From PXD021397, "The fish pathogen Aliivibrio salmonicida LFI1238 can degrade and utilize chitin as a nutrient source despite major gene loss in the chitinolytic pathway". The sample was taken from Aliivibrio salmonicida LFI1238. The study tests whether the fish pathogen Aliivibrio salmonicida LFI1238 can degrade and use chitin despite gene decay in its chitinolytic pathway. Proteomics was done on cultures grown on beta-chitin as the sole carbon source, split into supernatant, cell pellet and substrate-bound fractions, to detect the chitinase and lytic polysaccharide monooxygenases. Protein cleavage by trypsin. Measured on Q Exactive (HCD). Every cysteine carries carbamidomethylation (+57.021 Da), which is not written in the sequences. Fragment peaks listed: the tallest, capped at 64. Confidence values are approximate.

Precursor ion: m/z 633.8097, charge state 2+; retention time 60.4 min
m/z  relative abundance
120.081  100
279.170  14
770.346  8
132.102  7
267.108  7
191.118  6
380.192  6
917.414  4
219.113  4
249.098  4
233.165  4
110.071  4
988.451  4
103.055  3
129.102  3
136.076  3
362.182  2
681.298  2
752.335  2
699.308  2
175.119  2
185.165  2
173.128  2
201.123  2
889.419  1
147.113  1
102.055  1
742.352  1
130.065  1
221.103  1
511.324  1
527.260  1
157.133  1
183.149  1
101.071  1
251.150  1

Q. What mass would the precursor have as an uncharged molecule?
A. Neutral mass = 2 × (m/z − 1.00728) = 1265.605 Da.

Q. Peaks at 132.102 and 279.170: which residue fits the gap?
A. The separation is 147.068, consistent with phenylalanine (F) at residue mass 147.068.

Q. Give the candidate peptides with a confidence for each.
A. EHLFGDAFAFI
Confidence: 99%

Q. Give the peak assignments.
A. 102.055 -> a(1), 110.071 -> H immonium, 120.081 -> F immonium, 132.102 -> y(1), 191.118 -> int AF-CO, 219.113 -> int AF, 249.098 -> b(2)-H2O, 251.150 -> int HL, 267.108 -> b(2), 279.170 -> y(2), 362.182 -> b(3)-H2O, 380.192 -> b(3), 527.260 -> b(4), 681.298 -> b(6)-H2O, 699.308 -> b(6), 742.352 -> a(7), 752.335 -> b(7)-H2O, 770.346 -> b(7), 889.419 -> a(8), 917.414 -> b(8), 988.451 -> b(9)